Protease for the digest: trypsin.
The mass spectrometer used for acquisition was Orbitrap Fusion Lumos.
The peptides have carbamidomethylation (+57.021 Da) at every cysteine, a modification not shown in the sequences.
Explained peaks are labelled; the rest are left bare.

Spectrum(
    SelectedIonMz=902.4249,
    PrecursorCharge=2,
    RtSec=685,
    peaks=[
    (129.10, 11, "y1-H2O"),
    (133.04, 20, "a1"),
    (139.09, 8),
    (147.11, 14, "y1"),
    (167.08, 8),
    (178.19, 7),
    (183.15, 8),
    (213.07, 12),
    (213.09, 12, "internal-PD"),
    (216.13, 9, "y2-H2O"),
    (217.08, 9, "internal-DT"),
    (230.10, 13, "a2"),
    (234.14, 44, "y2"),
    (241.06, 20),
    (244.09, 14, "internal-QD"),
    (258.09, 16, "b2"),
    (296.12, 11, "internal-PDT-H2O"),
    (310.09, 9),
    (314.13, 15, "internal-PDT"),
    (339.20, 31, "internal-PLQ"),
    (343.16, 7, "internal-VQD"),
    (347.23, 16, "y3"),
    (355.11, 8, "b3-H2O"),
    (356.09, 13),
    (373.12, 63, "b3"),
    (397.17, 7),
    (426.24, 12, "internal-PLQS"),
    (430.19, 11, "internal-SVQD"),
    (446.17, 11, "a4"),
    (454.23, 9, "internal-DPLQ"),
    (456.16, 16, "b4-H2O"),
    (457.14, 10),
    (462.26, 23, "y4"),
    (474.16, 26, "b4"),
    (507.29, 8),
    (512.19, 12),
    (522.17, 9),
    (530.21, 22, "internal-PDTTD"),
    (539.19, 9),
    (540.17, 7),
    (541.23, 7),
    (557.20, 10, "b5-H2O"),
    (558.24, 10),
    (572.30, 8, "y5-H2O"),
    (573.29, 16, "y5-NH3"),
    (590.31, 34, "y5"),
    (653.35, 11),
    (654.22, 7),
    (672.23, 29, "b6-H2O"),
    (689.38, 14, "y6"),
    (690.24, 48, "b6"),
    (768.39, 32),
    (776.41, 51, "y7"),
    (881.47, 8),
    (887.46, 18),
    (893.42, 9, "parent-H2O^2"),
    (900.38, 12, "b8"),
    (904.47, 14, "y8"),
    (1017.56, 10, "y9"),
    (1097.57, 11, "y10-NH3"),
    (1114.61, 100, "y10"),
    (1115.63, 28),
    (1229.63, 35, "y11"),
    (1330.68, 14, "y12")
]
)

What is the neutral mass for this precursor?
Neutral mass = 2 × (m/z − 1.00728) = 1802.835 Da.

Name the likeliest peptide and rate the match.
CPDTTDPLQSVQDISK
Estimated confidence: very strong, 99%

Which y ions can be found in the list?
y1, y2, y3, y4, y5, y6, y7, y8, y9, y10, y11 and y12.